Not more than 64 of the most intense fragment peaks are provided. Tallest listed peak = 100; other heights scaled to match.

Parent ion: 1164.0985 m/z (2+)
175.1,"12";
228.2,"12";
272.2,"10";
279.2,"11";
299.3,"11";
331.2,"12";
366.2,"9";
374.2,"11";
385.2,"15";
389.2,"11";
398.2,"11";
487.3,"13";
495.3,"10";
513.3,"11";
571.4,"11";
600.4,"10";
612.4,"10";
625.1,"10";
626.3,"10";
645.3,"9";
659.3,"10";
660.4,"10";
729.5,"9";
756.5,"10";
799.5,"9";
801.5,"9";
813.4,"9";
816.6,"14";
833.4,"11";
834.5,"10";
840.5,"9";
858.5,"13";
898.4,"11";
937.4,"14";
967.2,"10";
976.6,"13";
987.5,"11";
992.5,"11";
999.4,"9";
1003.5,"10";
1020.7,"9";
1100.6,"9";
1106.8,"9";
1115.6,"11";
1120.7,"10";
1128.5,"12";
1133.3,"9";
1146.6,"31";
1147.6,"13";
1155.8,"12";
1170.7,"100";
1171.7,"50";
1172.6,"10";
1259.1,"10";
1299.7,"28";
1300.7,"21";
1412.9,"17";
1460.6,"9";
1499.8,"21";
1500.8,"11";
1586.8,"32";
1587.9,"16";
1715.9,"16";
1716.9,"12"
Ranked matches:
  GALGVDVESSLEPSQEEIIAQR [99%]
Elemental formula: C98H163N27O38; Backbone bonds with an ion: 15 of 21; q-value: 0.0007; Protein match: Archaic translocase outer mitochondrial membrane 40 (Tb09.211.1240, Q38E31); Position in protein: 24-45; Protein's organism: Trypanosoma brucei; Residues whose order the peaks leave open: G1-G4, P13-Q15, A20-Q21
Fragment annotation: 175.1: y1 | 299.3: b4 | 374.2: y3 | 398.2: b5 | 487.3: y4 | 495.3: b6-H2O | 513.3: b6 | 600.4: y5 | 612.4: b7 | 729.5: y6 | 840.5: y7-H2O | 858.5: y7 | 1170.7: y10 | 1171.7: y10 M+1 | 1299.7: y11 | 1300.7: y11 M+1 | 1412.9: y12 | 1499.8: y13 | 1500.8: y13 M+1 | 1586.8: y14 | 1587.9: y14 M+1 | 1715.9: y15 | 1716.9: y15 M+1

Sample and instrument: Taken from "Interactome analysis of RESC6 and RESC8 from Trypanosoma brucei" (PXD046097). The sample under study is from Trypanosoma brucei. Sample conditions: strain: procyclic form 29-13; material: mitochondrial extract; extract: streptavidin pulldown of biotinylated proteins; genotype: RESC6-TurboID, RESC14 RNAi. Peptides were generated by digestion with trypsin. The instrument in this experiment was Orbitrap Fusion Lumos; ions were fragmented by HCD. Fragment tolerance: 0.5 m/z.